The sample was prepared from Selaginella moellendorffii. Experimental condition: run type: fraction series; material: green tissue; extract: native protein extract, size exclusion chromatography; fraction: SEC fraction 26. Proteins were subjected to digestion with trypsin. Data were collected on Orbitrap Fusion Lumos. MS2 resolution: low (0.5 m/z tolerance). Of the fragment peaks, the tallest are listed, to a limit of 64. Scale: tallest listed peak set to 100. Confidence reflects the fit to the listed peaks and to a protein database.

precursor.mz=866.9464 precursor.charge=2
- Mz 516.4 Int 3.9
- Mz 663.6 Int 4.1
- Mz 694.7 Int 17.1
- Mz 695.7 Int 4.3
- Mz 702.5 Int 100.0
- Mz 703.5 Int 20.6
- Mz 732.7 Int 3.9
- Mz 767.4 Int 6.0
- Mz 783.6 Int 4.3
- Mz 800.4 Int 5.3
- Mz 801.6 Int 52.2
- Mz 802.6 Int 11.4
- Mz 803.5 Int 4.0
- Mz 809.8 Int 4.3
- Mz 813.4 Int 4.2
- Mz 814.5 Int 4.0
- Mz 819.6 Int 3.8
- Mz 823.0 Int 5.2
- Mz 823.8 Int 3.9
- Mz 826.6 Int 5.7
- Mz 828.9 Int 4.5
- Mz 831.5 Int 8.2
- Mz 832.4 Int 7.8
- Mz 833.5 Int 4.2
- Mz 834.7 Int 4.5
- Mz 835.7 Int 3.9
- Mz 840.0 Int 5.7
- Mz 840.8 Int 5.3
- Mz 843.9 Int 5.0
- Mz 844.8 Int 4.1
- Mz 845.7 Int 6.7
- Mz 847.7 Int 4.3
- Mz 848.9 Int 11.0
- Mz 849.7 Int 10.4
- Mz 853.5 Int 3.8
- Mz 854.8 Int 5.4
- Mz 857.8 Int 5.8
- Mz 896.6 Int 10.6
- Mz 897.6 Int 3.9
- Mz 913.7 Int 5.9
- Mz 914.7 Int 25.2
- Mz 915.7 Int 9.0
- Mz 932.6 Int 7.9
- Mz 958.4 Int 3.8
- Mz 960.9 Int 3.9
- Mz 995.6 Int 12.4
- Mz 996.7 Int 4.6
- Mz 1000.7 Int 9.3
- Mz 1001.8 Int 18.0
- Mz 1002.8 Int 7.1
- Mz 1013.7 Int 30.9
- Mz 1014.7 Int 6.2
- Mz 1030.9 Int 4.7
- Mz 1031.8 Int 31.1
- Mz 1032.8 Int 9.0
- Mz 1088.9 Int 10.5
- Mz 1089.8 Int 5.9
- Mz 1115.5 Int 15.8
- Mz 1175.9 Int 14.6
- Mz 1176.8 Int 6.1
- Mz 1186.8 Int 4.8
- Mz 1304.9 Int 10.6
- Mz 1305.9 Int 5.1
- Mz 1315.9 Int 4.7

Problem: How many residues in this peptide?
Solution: Its length is 16 residues.

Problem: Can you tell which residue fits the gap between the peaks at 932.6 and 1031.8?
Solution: Gap: 99.2 | Match: valine (V) | Residue mass: 99.1

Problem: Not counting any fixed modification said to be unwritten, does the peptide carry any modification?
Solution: No reportable modification.

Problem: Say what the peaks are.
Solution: y6 (702.5), y7 +V (801.6), y8 +I (914.7), y9 +S (1001.8), y10 +S (1088.9), y11 +S (1175.9), y12 +E (1304.9), b7 (732.7), b8 +S (819.6), b9 +I (932.6), b10 +V (1031.8), y7-H2O (783.6), y8-H2O (896.6), b10-H2O (1013.7), y6 M+1 (703.5), y7 M+1 (802.6), y8 M+1 (915.7), y9 M+1 (1002.8), b10-H2O M+1 (1014.7), b10 M+1 (1032.8), y10 M+1 (1089.8), y11 M+1 (1176.8), y12 M+1 (1305.9)

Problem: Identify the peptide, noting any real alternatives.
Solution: LSEVESSSIVPEELSK
ID confidence: confident, 99%